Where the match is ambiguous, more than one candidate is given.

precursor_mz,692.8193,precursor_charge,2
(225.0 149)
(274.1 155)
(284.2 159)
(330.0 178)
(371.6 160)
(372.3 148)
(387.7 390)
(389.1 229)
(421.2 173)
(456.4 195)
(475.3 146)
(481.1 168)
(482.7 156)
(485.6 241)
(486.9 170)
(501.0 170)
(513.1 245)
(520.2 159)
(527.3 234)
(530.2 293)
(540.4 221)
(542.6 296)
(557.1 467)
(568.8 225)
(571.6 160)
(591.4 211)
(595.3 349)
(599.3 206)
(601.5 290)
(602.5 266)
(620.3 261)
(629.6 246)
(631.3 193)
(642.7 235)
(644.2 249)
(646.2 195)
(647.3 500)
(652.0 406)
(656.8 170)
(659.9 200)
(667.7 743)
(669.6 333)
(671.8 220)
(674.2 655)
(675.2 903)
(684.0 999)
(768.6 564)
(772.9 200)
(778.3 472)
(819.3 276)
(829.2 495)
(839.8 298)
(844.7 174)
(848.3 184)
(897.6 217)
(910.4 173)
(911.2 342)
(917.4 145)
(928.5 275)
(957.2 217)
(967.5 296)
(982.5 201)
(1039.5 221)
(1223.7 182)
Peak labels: y_2 = 274.1; y_7 = 910.4; y_8 = 967.5; b_5 = 475.3; b_3-NH3 = 330.0; prec-H2O^2+ = 684.0
Suggested sequence: QM(+15.99)AAGFSC(+57.02)EIVR
Confidence: high, 90%
Lower-ranked matches: nothing close
Modifications: oxidation on M2 and carbamidomethylation on C8
Elemental formula: C57H93N17O19S2
Explained intensity: 11%
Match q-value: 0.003
Protein match: Cortactin-binding protein 2 (CTTNBP2, Q8WZ74)
Location: 1148-1159
Species: Homo sapiens
Neutral mass: 1383.624 Da

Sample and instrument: The biological material was derived from Homo sapiens. Protease used: trypsin. The instrument used was LTQ Orbitrap Elite. Fragment m/z values are accurate only to about 0.5.